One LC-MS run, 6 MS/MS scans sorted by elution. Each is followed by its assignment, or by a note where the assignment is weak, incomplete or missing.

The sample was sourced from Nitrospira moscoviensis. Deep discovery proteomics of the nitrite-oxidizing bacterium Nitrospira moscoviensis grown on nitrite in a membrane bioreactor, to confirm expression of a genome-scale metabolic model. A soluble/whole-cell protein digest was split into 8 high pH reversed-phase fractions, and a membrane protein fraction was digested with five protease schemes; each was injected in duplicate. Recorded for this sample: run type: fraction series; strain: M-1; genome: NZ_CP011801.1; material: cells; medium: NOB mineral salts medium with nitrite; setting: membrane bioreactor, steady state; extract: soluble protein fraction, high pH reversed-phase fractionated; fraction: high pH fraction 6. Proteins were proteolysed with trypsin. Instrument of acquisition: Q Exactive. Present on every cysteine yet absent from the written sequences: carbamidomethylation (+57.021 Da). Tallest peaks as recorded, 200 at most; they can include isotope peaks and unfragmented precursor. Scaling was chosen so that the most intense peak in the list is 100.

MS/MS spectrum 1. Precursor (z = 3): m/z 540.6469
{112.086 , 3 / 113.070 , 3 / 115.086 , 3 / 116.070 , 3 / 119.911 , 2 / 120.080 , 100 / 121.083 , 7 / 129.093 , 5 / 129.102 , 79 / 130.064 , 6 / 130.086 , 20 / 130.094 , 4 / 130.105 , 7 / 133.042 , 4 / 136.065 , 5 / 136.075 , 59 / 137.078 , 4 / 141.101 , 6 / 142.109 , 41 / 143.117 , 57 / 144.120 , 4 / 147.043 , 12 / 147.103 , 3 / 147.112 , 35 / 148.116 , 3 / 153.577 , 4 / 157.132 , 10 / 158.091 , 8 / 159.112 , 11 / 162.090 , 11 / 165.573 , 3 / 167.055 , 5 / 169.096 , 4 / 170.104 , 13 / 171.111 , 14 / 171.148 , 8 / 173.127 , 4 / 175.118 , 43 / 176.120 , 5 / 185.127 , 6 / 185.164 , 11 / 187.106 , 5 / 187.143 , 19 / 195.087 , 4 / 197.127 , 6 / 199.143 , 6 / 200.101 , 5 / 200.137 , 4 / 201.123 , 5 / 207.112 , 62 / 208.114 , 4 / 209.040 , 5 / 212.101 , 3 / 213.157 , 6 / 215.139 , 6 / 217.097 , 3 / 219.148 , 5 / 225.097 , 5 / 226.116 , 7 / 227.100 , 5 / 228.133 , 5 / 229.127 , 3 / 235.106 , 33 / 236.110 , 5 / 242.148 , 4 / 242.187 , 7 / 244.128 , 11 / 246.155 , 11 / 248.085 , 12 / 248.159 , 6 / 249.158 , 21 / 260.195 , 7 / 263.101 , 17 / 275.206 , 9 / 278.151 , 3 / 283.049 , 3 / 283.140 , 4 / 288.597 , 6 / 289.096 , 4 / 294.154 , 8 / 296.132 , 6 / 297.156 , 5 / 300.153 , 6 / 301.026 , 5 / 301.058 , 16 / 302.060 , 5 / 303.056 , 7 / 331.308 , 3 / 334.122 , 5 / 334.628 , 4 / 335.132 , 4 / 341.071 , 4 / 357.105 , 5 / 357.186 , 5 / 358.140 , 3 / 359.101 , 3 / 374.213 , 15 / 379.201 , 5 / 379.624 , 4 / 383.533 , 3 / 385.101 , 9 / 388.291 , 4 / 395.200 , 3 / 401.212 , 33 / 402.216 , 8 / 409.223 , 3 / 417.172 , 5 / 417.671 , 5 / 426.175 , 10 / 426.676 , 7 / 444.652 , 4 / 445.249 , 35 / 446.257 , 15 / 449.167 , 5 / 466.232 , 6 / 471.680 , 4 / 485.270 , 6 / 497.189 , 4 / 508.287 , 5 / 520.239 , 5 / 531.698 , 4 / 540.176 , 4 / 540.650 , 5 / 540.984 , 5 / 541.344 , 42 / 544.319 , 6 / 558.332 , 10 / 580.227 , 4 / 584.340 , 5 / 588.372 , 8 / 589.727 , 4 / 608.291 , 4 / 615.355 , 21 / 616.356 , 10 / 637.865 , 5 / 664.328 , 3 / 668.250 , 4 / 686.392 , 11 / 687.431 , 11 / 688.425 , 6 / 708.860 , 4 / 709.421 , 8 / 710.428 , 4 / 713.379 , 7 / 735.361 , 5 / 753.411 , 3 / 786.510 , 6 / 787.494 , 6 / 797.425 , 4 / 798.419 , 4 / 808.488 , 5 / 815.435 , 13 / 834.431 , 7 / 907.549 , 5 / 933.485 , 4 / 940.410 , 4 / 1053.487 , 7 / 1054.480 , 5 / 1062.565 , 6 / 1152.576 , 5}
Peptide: GIDKAVEVVVAELKK + a sodium ion in place of a proton (+21.982 Da) (site open) (prob. 75%)
Precursor neutral mass: 1618.919 Da
Annotated peaks: y1-H2O 129.102, a2 143.117, y1 147.112, y1-NH3 130.086, b2 171.111, y6 687.431, y2 275.206, y5 588.372, b8 834.431, b5 485.270, y7 786.510, b7 735.361, p 3+ 540.650, b6 584.340, p 3+ isotope 540.984, y3 388.291, b9 933.485, a2 isotope 144.120, y1 isotope 148.116

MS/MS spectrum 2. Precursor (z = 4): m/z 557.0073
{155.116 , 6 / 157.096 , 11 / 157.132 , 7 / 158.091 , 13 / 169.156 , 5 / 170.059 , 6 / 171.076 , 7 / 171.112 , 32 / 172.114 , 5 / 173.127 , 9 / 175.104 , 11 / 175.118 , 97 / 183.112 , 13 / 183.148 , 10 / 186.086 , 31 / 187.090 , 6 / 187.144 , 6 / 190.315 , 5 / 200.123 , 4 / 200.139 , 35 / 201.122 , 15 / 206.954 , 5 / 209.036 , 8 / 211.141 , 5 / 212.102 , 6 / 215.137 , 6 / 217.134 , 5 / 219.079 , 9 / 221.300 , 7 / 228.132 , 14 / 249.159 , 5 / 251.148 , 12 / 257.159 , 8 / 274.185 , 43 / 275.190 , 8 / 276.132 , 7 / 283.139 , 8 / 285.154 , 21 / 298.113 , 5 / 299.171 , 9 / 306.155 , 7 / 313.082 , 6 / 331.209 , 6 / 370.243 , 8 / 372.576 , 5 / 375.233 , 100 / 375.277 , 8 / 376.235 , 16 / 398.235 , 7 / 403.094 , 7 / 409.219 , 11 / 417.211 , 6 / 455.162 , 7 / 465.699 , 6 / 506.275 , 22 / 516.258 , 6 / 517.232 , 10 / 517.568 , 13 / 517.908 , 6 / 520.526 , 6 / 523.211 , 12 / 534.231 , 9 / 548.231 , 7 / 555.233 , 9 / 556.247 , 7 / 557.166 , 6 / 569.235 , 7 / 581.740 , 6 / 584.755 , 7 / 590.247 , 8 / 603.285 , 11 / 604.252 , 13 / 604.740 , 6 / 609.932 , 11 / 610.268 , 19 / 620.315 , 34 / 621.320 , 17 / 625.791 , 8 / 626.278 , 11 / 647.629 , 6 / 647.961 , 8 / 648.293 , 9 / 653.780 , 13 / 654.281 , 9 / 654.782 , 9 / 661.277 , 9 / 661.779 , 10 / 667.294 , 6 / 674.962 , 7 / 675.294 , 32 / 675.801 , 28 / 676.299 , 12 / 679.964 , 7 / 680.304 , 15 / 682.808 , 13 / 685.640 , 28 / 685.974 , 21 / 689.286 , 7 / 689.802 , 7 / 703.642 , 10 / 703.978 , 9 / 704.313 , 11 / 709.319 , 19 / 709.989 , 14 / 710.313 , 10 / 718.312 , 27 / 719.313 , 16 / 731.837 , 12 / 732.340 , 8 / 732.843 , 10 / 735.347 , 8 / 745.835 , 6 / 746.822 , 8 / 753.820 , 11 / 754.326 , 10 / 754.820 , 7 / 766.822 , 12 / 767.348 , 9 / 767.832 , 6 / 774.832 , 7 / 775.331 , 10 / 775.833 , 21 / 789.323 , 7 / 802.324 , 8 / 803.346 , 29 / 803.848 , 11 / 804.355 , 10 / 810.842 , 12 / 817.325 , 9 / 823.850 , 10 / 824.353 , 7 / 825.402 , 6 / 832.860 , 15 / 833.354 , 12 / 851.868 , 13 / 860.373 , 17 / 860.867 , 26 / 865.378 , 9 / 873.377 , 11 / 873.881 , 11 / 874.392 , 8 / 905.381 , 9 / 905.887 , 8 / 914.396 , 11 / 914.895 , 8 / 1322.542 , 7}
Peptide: VANLYDMIHPNALDNMTVR and a calcium ion in place of two protons (+37.947 Da), position not fixed by the fragments (prob. 90%)
Precursor neutral mass: 2224.000 Da
Annotated peaks: y3 375.233, y1 175.118, y2 274.185, int(NL-CO) 200.139, y5 620.315, b2 171.112, int(AN) 186.086, b14 2+ 803.346, y17 3+ 685.640, y6-NH3 718.312, b15 2+ isotope 860.867, y4 506.275, b3 285.154, y17 3+ isotope 685.974, y18 3+ 709.319, y15 3+ isotope 610.268, b15 2+ 860.373, y5 isotope 621.320, y3 isotope 376.235, y6-NH3 isotope 719.313, int(TV) 201.122, y14 2+ 832.860, int(NL) 228.132, b15-NH3 2+ 851.868, y1-NH3 158.091, b11 2+ 653.780, int(TV-H2O) 183.112, y14 2+ isotope 833.354, int(IH) 251.148, y15 2+ 914.396, b14 2+ isotope 803.848, y5-NH3 603.285, y15 3+ 609.932, b14 2+ 2nd isotope 804.355, y14-H2O 2+ 823.850, y16 3+ 2nd isotope 648.293, int(ANL) 299.171, b11 2+ 2nd isotope 654.782, y15-H2O 2+ 905.381, b11 2+ isotope 654.281, int(TV-CO) 173.127, y15-H2O 2+ isotope 905.887, y15 2+ isotope 914.895, y6 735.347, y16 3+ isotope 647.961, int(PNA) 283.139, a3 257.159, a4 370.243, y11-NH3 2+ 625.791, y2 isotope 275.190, b9 2+ 548.231, b4 398.235, y14-H2O 2+ isotope 824.353, int(AN) isotope 187.090, b13 2+ 745.835, int(PN) 212.102, y16 3+ 647.629, b2 isotope 172.114

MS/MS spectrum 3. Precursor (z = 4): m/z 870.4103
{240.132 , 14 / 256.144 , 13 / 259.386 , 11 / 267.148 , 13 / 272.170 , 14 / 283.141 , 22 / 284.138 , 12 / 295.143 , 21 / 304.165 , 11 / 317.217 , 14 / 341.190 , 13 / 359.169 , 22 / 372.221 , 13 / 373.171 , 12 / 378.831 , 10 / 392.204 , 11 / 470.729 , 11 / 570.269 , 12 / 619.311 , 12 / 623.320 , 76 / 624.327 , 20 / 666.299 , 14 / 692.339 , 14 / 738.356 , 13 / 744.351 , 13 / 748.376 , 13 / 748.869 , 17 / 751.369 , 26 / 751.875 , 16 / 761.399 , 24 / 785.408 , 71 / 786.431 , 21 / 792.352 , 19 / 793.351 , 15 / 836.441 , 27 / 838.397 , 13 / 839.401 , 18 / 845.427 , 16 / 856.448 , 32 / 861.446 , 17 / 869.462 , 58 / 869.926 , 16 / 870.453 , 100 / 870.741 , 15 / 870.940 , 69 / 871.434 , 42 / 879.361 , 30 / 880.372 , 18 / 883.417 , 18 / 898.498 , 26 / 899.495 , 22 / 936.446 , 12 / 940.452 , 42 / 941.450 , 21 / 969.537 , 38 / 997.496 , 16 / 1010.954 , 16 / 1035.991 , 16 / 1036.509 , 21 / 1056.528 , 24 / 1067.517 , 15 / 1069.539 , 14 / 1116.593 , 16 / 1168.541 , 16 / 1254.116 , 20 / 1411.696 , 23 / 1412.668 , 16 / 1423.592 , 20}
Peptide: AGTWTATPWSGAGLAVHTGEDPFNITTDPNAHGK as its M+1 isotope (prob. 25%); AGTWTATPWSGAGLAVHTGEDPFN[+0.9840]ITTDPNAHGK (prob. 15%); AGTWTATPWSGAGIAVHTGEDPFN[+0.9840]ITTDPNAHGK (prob. 15%)
Precursor neutral mass: 3477.612 Da (M+1 peak)
Annotated peaks, assuming the first: y6 623.320, y9 940.452, y13 1411.696, int(WTA) 359.169, int(PNA) 283.141, y9 isotope 941.450, y10-NH3 1036.509, y6 isotope 624.327, y8 839.401, y3 341.190, y7 738.356, b6-H2O 570.269, y9 2+ 470.729

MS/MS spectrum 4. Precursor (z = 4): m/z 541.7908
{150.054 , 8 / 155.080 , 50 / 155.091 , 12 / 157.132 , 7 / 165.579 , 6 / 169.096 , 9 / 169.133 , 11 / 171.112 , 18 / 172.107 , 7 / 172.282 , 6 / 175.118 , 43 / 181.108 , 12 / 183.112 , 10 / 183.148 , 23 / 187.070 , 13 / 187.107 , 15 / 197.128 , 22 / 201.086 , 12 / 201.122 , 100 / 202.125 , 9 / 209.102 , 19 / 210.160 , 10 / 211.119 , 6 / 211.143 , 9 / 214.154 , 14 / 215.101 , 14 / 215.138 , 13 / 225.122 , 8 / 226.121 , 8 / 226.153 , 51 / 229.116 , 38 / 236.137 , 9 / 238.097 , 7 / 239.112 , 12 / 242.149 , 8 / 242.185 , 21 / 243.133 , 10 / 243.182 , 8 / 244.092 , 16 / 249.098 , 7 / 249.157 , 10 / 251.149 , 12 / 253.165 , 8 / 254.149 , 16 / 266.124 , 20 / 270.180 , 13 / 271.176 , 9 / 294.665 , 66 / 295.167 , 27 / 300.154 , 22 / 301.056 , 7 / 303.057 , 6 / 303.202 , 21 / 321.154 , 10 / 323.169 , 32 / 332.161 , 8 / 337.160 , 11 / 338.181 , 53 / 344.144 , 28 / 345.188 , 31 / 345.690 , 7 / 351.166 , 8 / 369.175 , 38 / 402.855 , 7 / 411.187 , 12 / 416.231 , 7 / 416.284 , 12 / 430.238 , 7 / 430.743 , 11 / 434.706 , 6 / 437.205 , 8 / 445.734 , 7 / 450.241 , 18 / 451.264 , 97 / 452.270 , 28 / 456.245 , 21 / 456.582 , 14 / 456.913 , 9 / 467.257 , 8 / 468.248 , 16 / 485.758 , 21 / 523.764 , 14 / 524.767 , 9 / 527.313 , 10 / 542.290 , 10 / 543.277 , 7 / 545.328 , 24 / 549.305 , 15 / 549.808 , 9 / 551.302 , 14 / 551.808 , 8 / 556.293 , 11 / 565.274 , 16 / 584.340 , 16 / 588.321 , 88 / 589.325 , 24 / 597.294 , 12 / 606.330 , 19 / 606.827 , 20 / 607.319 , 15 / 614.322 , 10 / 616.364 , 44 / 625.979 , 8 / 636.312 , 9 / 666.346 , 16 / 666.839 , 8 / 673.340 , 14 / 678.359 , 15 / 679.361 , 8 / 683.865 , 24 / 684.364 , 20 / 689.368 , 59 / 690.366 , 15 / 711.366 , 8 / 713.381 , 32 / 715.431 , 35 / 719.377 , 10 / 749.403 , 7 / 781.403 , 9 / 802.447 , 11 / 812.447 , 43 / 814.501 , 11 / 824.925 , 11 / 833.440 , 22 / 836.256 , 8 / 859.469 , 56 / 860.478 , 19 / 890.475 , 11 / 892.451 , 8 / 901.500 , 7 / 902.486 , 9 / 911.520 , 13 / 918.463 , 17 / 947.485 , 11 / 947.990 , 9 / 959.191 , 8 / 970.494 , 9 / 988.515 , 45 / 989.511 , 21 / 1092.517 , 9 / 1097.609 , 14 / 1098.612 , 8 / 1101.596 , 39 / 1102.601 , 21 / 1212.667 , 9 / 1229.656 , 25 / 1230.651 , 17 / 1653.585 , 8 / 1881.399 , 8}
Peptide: [+43.0058]-KVDLDLAHQIEGLTHLYR (prob. 90%)
Precursor neutral mass: 2163.134 Da
Annotated peaks: int(DL-CO) 201.122, y3 451.264, y4 588.321, y4 2+ 294.665, y5 689.368, y7 859.469, y2 338.181, y8 988.515, y1 175.118, y9 1101.596, b3-NH3 369.175, int(DL) 229.116, y5 2+ 345.188, y3 isotope 452.270, int(DLD) 344.144, y4 2+ isotope 295.167, y10 1229.656, y4 isotope 589.325, y11 2+ 683.865, int(DLA) 300.154, y14 2+ 833.440, int(LT-H2O) 197.128, y9 isotope 1102.601, y8 isotope 989.511, y11 3+ 456.245, y8-H2O 2+ 485.758, y11 2+ isotope 684.364, int(HQ) 266.124, y10-NH3 2+ 606.827, y7 isotope 860.478, int(AH) 209.102, y10-H2O 2+ 606.330, int(LAHQ) 450.241, int(GL) 171.112, b8-NH3 918.463, y10 isotope 1230.651, b8 2+ 468.248, b2-NH3 254.149, y5 isotope 690.366, int(VD-CO) 187.107, int(QI-CO) 214.154, y11 3+ isotope 456.582, b9-NH3 2+ 523.764, int(VD) 215.101, b12-NH3 2+ 673.340, y9 2+ 551.302, int(LT) 215.138, int(EG) 187.070, int(TH) 239.112, int(HL) 251.149, int(AH-CO) 181.108, y6 802.447, y16 2+ 947.485, int(AHQ) 337.160, y14-NH3 2+ 824.925, int(IE) 243.133, y12 2+ 719.377, y2-NH3 321.154, y16 2+ isotope 947.990, int(DL-CO) isotope 202.125, y8-H2O 970.494, b7-NH3 781.403, y11 3+ 2nd isotope 456.913, b2 271.176, int(QI) 242.149, int(IE-H2O) 225.122, a2 243.182, y9 2+ isotope 551.808, b2-H2O 253.165, b1 172.107, y7 2+ 430.238, y5 2+ isotope 345.690, int(TH-CO) 211.119

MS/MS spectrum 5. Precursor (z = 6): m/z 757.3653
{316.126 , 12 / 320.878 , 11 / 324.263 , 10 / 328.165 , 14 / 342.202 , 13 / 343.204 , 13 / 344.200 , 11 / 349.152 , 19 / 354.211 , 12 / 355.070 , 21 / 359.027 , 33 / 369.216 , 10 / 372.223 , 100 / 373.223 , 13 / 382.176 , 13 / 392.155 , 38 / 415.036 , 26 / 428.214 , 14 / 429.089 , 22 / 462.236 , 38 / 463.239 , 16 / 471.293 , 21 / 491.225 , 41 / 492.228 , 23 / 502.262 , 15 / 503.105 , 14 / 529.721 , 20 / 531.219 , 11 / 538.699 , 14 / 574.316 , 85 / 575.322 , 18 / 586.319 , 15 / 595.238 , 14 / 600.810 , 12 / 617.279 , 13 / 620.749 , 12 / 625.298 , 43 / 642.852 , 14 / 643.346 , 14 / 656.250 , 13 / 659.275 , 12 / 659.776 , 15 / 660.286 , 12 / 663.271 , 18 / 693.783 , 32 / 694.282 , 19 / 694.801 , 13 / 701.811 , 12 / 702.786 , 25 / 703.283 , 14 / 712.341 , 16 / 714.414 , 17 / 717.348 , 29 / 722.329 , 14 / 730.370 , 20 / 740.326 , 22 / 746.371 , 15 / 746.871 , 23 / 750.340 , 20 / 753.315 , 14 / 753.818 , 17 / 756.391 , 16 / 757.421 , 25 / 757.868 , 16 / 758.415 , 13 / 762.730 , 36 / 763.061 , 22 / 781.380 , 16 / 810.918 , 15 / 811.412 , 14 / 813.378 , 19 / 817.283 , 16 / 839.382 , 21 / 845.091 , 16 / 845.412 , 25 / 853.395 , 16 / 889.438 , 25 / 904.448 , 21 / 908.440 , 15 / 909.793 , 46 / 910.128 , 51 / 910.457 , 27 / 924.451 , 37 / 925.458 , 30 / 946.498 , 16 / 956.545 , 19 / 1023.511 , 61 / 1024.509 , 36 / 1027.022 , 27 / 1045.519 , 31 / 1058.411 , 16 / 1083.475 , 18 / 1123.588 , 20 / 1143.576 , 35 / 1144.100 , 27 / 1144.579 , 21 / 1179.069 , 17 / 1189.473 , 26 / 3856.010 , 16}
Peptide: LQCDQHEFMQSFFLPVMNPHYAVVKEDGSFEIKDVPAGK as its M+1 isotope (prob. 85%)
Precursor neutral mass: 4538.148 Da (M+1 peak)
Annotated peaks: y4 372.223, y25 3+ isotope 910.128, y25 3+ 909.793, y21 3+ 762.730, y21 2+ 1143.576, b11-H2O 2+ 693.783, y28 3+ 1045.519, y25 3+ 2nd isotope 910.457, b9 1189.473, b11 2+ 702.786, y14 2+ isotope 746.871, y21 3+ isotope 763.061, y5 471.293, b8 2+ 529.721, y20 3+ 730.370, b11-H2O 2+ isotope 694.282, y9 956.545, y7 714.414, b10 2+ isotope 659.776, p 5+ 908.440, y6 586.319, y14 2+ 746.371, int(PVM) 328.165, b9 2+ 595.238, b11 2+ isotope 703.283, y4 isotope 373.223, int(SFF) 382.176, b10 2+ 659.275, y4-H2O 354.211

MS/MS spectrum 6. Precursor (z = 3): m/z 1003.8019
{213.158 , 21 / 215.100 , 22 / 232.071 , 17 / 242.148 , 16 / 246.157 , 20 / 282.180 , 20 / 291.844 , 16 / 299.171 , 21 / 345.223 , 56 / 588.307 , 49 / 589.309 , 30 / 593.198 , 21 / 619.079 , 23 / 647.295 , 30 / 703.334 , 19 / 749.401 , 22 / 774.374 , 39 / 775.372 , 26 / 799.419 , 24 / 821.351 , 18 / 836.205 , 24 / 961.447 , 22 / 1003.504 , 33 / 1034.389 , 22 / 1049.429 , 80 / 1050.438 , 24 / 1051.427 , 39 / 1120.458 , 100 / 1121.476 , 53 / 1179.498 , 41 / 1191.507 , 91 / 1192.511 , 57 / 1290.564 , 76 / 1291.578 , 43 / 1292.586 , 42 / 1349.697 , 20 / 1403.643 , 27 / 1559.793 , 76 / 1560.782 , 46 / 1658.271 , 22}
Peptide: VMDSSGMTLEQIVDVIVAACDADQDVAR as its M+1 isotope (prob. 90%)
Precursor neutral mass: 3008.384 Da (M+1 peak)
Annotated peaks: y10 1120.458, y11 1191.507, y9 1049.429, y12 1290.564, y11 isotope 1192.511, y3 345.223, y5 588.307, y12 isotope 1291.578, y12 2nd isotope 1292.586, b11 1179.498, y7 774.374, b10 1051.427, y5 isotope 589.309, y13 1403.643, y7 isotope 775.372, y9 isotope 1050.438, int(VD) 215.100, int(IV) 213.158, y2 246.157, y6 703.334, int(QI) 242.148